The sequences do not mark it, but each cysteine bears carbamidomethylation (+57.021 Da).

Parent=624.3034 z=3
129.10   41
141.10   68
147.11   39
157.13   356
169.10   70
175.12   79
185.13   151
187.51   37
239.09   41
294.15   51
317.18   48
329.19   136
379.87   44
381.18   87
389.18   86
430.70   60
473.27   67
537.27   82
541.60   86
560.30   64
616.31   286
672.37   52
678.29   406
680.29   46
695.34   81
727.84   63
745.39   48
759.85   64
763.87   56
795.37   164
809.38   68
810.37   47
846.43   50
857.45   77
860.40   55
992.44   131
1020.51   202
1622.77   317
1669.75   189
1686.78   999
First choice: ALPAAEGHDVTNASGVSM[+15.9949]K (0.99)
Formula: C77H127N23O29S
Cleavages seen: 9 of 18
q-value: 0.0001
From protein: Centrosomin isoform X1 (LOC113501081, A0A7E5WBV2)
Location: 31-49
Observed mass: 1869.888 Da
Order not shown by the fragments: A1-L2, A5-T11, A13-S14, G15-V16
Ion assignments: 129.10 (y1-H2O), 141.10 (int PA-CO), 147.11 (y1), 157.13 (a2), 169.10 (int PA), 185.13 (b2), 294.15 (y2), 317.18 (y3-CH4SO), 381.18 (y3), 473.27 (y5-CH4SO), 537.27 (y5), 560.30 (y6-CH4SO), 695.34 (y7), 745.39 (y8-CH4SO), 759.85 (y15++), 795.37 (y16++), 809.38 (y8), 846.43 (y9-CH4SO), 1622.77 (y17-CH4SO), 1669.75 (y17-NH3), 1686.78 (y17)

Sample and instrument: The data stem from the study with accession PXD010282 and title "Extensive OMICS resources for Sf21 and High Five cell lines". Species listed for the study: Spodoptera frugiperda and Trichoplusia ni. Proteins were subjected to digestion with trypsin. Processing: isotope clusters collapsed and converted to charge 1; other peaks left as measured.